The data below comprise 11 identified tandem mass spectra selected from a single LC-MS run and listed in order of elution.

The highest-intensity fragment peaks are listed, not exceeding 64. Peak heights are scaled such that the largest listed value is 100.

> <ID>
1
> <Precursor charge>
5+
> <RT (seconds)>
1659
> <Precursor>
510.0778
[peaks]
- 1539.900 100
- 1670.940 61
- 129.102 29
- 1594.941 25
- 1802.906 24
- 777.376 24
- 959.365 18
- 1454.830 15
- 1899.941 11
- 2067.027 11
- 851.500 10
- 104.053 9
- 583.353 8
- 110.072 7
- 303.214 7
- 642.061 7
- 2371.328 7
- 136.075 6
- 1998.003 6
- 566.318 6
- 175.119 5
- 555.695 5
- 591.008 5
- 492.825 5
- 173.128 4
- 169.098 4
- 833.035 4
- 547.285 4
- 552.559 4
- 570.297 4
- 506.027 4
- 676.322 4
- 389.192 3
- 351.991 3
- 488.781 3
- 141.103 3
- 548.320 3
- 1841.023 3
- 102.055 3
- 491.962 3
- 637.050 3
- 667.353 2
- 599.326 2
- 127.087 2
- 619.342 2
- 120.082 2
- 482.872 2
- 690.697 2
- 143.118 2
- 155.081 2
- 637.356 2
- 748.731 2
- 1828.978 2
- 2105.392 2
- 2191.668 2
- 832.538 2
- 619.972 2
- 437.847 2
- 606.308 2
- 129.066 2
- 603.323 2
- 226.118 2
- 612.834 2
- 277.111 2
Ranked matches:
1. IGRGGRFGRKGVAINMVTEEDKR (confidence 90%)
PTMs: none
Calculated monoisotopic mass: 2545.3660 Da
Mass error: -5.2 ppm
Matched intensity: 44%
Source protein: Eukaryotic initiation factor 4A-I (Eif4a1, P60843)
Residues: 360-382
Peak labels:
mz,ion
175.12,y1
303.21,y2
547.29,y4
676.32,y5
777.38,y6
389.19,y6++
1539.90,b15
1670.94,b16
748.73,b21+++
143.12,a2
102.06,Imm-E
104.05,Imm-M
120.08,Imm-F

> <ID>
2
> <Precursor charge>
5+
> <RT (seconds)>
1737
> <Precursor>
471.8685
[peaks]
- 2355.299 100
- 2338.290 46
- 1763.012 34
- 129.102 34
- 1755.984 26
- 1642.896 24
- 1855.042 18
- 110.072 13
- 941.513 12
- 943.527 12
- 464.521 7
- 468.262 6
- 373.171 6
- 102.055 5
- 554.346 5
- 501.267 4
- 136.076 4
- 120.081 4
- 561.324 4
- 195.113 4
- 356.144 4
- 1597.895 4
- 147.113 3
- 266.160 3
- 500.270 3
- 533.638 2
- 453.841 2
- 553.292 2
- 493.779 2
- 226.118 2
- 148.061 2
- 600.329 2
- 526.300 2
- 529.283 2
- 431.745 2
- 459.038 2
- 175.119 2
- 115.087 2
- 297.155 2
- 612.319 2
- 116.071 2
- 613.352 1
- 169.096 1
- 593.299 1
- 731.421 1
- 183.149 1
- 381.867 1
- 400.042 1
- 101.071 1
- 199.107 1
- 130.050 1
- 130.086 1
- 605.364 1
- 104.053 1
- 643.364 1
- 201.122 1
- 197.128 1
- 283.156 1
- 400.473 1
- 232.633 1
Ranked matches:
1. HKTPEPVPRRTEITIVKPQE (confidence 90%)
PTMs: none
Calculated monoisotopic mass: 2354.3070 Da
Mass error: -0.4 ppm
Matched intensity: 58%
Source protein: Septin-9 (Septin9, Q80UG5)
Residues: 141-160
Peak labels:
mz,ion
148.06,y1
373.17,y3
501.27,y4
600.33,y5
1763.01,y15
266.16,b2
232.63,b4++
593.30,b5
297.16,b5++
1642.90,b14
1755.98,b15
1855.04,b16
130.05,y1-H2O
356.14,y3-NH3
468.26,precursor-H2O^5
2355.30,precursor
101.07,Imm-Q
102.06,Imm-E
110.07,Imm-H

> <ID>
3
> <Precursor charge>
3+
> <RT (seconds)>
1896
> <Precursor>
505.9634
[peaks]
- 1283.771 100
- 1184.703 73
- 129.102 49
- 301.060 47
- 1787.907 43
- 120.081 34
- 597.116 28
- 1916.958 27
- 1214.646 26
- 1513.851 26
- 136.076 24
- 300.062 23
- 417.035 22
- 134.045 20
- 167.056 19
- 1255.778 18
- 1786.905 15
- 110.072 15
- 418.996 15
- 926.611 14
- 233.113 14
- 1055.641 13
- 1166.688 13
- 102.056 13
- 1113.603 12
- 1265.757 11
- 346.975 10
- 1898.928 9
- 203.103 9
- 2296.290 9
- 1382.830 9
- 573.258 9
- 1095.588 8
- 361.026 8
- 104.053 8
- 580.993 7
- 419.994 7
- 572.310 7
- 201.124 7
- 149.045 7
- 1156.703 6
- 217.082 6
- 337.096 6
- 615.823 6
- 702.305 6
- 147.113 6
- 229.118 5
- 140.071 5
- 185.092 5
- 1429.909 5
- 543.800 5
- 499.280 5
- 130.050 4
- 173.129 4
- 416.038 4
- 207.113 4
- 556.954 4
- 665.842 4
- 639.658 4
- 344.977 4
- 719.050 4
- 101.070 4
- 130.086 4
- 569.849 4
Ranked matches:
1. TRKIKTVVEEVVD (confidence 90%)
PTMs: none
Calculated monoisotopic mass: 1514.8668 Da
Mass error: +1.0 ppm
Matched intensity: 34%
Source protein: Keratin, type I cytoskeletal 20 (Krt20, Q9D312)
Residues: 404-416
Peak labels:
mz,ion
134.05,y1
233.11,y2
926.61,b8
1055.64,b9
1184.70,b10
1283.77,b11
1382.83,b12
1113.60,y10-NH3
1166.69,b10-H2O
1265.76,b11-H2O
1156.70,a10
1255.78,a11
102.06,Imm-E

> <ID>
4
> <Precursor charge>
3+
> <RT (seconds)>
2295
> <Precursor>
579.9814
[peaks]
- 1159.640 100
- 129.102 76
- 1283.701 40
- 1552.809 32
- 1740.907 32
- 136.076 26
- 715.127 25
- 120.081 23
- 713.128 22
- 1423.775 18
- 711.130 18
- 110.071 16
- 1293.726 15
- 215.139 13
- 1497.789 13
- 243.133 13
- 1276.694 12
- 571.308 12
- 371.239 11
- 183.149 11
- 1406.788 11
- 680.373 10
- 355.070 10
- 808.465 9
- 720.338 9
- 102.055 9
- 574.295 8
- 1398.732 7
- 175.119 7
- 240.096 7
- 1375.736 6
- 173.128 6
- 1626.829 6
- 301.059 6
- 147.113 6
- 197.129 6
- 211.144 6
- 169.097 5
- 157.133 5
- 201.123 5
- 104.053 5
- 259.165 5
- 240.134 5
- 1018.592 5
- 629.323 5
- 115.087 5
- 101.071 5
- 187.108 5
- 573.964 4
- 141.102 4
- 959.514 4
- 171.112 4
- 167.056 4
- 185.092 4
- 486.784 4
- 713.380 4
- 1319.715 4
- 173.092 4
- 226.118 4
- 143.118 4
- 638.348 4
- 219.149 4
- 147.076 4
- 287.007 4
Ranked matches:
1. GKEFSGNPIKVSFATR (confidence 90%)
PTMs: none
Calculated monoisotopic mass: 1736.9210 Da
Mass error: +0.8 ppm
Matched intensity: 19%
Peak labels:
mz,ion
175.12,y1
680.37,y6
808.47,y7
1018.59,y9
1276.69,y12
1423.78,y13
1552.81,y14
720.34,b7
169.10,b2-NH3
574.30,precursor-NH3+++
102.06,Imm-E
120.08,Imm-F

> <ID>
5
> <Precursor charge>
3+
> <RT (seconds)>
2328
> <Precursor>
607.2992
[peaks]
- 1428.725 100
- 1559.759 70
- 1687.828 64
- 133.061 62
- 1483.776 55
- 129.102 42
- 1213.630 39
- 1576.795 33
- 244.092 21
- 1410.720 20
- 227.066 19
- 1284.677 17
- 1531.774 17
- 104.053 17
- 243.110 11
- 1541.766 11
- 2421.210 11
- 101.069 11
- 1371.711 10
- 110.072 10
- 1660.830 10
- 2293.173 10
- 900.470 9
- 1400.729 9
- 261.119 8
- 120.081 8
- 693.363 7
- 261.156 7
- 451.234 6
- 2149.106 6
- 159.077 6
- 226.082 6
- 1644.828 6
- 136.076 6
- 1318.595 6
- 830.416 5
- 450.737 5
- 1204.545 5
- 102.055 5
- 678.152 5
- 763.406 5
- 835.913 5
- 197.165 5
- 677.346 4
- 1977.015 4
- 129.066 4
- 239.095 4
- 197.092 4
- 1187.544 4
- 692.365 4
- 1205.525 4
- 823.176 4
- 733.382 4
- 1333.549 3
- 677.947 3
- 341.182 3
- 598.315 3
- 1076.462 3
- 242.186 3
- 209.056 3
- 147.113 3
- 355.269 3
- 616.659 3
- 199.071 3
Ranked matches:
1. KLLEGEESRLESGMQN (confidence 90%)
PTMs: none
Calculated monoisotopic mass: 1818.8782 Da
Mass error: -1.3 ppm
Matched intensity: 53%
Source protein: Keratin, type II cytoskeletal 8 (Krt8, P11679)
Residues: 399-414
Peak labels:
mz,ion
133.06,y1
261.12,y2
242.19,b2
355.27,b3
1284.68,b11
1371.71,b12
1428.73,b13
1559.76,b14
1687.83,b15
243.11,y2-H2O
244.09,y2-NH3
677.35,b12-H2O++
1410.72,b13-H2O
1541.77,b14-H2O
835.91,b15-NH3++
1400.73,a13
1531.77,a14
102.06,Imm-E
104.05,Imm-M

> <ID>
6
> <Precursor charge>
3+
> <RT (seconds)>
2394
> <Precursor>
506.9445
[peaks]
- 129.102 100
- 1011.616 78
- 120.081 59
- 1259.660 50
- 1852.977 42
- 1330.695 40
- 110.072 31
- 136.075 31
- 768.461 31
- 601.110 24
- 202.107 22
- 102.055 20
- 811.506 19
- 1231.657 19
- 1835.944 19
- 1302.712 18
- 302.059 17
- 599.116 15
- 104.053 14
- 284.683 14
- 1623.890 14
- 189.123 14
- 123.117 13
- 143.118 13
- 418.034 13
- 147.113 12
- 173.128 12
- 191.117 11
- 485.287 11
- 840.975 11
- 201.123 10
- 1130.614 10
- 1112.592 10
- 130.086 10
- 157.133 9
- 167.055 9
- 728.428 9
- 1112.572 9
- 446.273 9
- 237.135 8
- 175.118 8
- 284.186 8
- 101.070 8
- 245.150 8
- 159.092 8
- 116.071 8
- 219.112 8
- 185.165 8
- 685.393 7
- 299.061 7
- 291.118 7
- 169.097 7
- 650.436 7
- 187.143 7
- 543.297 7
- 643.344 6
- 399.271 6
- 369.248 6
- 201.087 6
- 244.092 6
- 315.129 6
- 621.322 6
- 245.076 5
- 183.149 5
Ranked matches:
1. FAKVKVDEVGGEALG (confidence 90%)
PTMs: none
Calculated monoisotopic mass: 1517.8090 Da
Mass error: +1.8 ppm
Matched intensity: 25%
Source protein: Hemoglobin fetal subunit beta (P02081)
Residues: 14-28
Peak labels:
mz,ion
189.12,y2
219.11,b2
446.27,b4
1130.61,b11
1259.66,b12
1330.70,b13
1112.59,b11-H2O
621.32,b12-H2O++
191.12,a2
1231.66,a12
244.09,int. GGE
315.13,int. GGEA
102.06,Imm-E
120.08,Imm-F

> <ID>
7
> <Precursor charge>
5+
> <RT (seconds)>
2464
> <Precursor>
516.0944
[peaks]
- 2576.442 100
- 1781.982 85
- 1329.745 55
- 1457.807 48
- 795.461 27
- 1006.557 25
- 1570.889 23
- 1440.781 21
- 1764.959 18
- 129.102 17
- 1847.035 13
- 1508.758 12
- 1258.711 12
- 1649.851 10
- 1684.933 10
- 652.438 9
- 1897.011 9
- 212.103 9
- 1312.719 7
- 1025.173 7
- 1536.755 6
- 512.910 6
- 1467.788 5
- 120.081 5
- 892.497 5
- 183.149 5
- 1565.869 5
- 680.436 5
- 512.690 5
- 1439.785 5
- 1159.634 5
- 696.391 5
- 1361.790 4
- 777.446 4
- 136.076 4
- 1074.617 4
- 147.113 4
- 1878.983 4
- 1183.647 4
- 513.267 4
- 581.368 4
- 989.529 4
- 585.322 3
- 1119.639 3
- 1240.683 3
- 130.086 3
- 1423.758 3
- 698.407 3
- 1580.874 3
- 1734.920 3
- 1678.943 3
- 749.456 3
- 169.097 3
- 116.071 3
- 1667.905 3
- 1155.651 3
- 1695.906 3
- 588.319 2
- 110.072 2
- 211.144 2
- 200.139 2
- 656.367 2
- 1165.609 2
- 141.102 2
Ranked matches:
1. PLKLEVDPNIQAVRTQEKEQIK (confidence 99%)
PTMs: none
Calculated monoisotopic mass: 2575.4334 Da
Mass error: +0.9 ppm
Matched intensity: 78%
Source protein: Keratin, type II cytoskeletal 8 (Krt8, P11679)
Residues: 81-102
Peak labels:
mz,ion
147.11,y1
1159.63,y9
1258.71,y10
1329.75,y11
1457.81,y12
1570.89,y13
1684.93,y14
1781.98,y15
1897.01,y16
1183.65,y20++
211.14,b2
581.37,b5
680.44,b6
795.46,b7
1006.56,b9
1119.64,b10
129.10,y1-H2O
130.09,y1-NH3
1312.72,y11-NH3
656.37,y11-H2O++
1439.79,y12-H2O
1440.78,y12-NH3
1667.91,y14-NH3
1764.96,y15-NH3
777.45,b7-H2O
989.53,b9-NH3
183.15,a2
652.44,a6
512.69,precursor-NH3^5
2576.44,precursor
212.10,int. PN

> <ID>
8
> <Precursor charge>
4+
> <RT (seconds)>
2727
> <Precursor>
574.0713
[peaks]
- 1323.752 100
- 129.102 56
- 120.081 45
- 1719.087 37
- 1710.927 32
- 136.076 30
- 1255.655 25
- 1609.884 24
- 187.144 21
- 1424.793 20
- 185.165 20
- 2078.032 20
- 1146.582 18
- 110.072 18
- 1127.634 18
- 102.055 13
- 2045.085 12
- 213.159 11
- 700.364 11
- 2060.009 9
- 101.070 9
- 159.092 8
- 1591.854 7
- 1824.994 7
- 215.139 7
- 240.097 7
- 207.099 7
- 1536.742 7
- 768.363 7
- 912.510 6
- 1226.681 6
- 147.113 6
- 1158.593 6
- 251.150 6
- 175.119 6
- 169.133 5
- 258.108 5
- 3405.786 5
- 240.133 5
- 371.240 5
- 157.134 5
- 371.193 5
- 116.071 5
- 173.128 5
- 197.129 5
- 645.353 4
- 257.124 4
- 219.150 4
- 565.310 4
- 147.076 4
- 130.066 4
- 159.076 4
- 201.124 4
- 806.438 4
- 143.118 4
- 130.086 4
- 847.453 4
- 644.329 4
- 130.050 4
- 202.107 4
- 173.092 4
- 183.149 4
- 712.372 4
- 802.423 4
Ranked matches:
1. VLEQLTGQTPVFSKARYTVR (confidence 90%)
PTMs: none
Calculated monoisotopic mass: 2292.2590 Da
Mass error: -1.3 ppm
Matched intensity: 54%
Source protein: Large ribosomal subunit protein uL5 (Rpl11, Q9CXW4)
Residues: 39-58
Peak labels:
mz,ion
175.12,y1
1127.63,y9
1323.75,y11
1424.79,y12
1609.88,y14
1710.93,y15
912.51,y16++
213.16,b2
1591.85,y14-H2O
847.45,y15-NH3++
185.17,a2
159.08,int. TG
169.13,int. PV-CO
173.13,int. TV-CO
187.14,int. LT-CO
197.13,int. PV
201.12,int. TV
215.14,int. LT
240.10,int. EQ-H2O
258.11,int. EQ
371.19,int. LEQ
101.07,Imm-Q
102.06,Imm-E
120.08,Imm-F
136.08,Imm-Y

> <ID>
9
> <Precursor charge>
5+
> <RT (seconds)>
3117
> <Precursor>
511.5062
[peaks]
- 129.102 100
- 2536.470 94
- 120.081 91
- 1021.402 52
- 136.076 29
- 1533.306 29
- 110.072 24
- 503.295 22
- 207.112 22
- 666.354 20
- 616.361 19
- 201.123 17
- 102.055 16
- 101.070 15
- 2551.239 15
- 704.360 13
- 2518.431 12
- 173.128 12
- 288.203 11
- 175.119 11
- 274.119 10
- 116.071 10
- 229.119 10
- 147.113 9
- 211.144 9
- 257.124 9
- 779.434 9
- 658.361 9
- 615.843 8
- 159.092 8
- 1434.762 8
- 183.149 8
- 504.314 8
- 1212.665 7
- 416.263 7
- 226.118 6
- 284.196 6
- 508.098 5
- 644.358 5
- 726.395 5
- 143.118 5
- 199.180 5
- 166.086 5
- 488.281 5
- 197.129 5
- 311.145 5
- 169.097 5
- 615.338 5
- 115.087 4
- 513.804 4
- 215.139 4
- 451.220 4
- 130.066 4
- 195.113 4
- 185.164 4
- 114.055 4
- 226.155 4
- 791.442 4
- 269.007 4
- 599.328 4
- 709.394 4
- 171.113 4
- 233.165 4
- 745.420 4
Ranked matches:
1. KKKEELLKQLDDLKVELSQLR (confidence 90%)
PTMs: none
Calculated monoisotopic mass: 2552.4901 Da
Mass error: +1.8 ppm
Matched intensity: 23%
Source protein: Large ribosomal subunit protein uL29 (Rpl35, Q6ZWV7)
Residues: 12-32
Peak labels:
mz,ion
175.12,y1
288.20,y2
416.26,y3
503.30,y4
745.42,y6
658.36,y11++
129.10,b2++
508.10,precursor-NH3^5
101.07,Imm-Q
102.06,Imm-E

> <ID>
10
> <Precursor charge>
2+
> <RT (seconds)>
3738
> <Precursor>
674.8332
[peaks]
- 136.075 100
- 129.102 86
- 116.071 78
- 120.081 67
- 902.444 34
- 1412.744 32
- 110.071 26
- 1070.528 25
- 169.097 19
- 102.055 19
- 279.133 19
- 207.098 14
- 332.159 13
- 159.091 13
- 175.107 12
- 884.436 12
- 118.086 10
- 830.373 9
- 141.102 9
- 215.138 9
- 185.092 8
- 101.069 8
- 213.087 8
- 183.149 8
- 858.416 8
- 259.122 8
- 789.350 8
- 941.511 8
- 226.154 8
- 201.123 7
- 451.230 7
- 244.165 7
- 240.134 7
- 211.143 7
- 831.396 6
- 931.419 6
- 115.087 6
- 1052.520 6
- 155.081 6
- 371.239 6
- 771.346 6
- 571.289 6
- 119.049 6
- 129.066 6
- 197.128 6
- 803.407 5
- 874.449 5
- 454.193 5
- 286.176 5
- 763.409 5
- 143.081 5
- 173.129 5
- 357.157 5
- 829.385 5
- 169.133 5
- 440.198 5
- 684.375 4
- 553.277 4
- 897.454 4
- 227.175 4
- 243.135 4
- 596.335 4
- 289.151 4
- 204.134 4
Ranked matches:
1. APYPGAMTIPAYP (confidence 99%)
PTMs: none
Calculated monoisotopic mass: 1347.6533 Da
Mass error: -1.1 ppm
Matched intensity: 40%
Source protein: Galectin-4 (Lgals4, Q8K419)
Residues: 157-169
Peak labels:
mz,ion
116.07,y1
279.13,y2
169.10,b2
332.16,b3
789.35,b8
902.44,b9
1070.53,b11
771.35,b8-H2O
884.44,b9-H2O
1052.52,b11-H2O
141.10,a2
874.45,a9
357.16,int. PGAM
571.29,int. PGAMTI
136.08,Imm-Y

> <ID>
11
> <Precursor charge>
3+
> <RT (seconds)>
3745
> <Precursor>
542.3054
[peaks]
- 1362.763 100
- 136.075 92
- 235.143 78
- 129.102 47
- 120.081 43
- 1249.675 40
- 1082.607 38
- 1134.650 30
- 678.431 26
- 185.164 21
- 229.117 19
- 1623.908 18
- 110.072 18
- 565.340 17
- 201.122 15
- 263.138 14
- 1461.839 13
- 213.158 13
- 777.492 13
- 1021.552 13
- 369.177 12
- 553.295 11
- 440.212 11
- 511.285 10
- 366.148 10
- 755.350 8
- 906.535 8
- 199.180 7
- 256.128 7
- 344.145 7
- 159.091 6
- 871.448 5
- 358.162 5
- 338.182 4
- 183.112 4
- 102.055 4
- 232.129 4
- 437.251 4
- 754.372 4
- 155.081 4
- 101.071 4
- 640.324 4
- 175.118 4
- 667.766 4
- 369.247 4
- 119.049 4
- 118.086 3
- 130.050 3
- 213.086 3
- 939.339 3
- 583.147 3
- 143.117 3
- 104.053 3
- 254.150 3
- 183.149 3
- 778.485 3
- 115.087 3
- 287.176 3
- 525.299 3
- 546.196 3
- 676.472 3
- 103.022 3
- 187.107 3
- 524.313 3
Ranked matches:
1. YVLDLDEVIKVYR (confidence 99%)
PTMs: none
Calculated monoisotopic mass: 1623.8872 Da
Mass error: +4.4 ppm
Matched intensity: 62%
Source protein: Aldehyde dehydrogenase X, mitochondrial (Aldh1b1, Q9CZS1)
Residues: 137-149
Peak labels:
mz,ion
175.12,y1
338.18,y2
437.25,y3
565.34,y4
678.43,y5
777.49,y6
906.54,y7
1021.55,y8
511.29,y8++
1134.65,y9
1249.68,y10
1362.76,y11
1461.84,y12
263.14,b2
235.14,a2
185.16,int. VL-CO
201.12,int. LD-CO
213.16,int. VL
229.12,int. LD
344.15,int. DLD
358.16,int. LDE
102.06,Imm-E
136.08,Imm-Y

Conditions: Species sampled: Mus musculus. The analysis was done without digesting the sample with a protease. Source instrument: Q Exactive.